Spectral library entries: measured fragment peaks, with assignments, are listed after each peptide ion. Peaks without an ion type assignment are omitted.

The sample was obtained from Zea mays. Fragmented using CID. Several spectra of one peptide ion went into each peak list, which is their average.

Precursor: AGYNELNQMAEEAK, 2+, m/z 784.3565
347.186 15 y3
406.165 20 b4
407.151 12 internal-YNE
476.227 27 y4
507.212 12 a5
518.179 24 b5-NH3
535.206 43 b5
547.263 42 y5
620.294 14 a6
630.278 10 b6-H2O
631.264 19 b6-NH3
638.785 15 y11(2+)
648.288 28 b6
678.303 46 y6
711.806 11 y12-NH3(2+)
720.316 19 y12(2+)
745.305 14 b7-NH3
748.826 9 y13(2+)
762.333 15 b7
775.338 20 parent-H2O(2+)
775.833 53 parent-NH3(2+)
789.333 9 y7-NH3
806.359 45 y7
873.363 13 b8-NH3
890.389 13 b8
903.375 11 y8-NH3
920.401 100 y8
1021.427 10 b9
1033.484 59 y9
1162.526 24 y10
1276.567 13 y11
Confidence in the match: high, 99%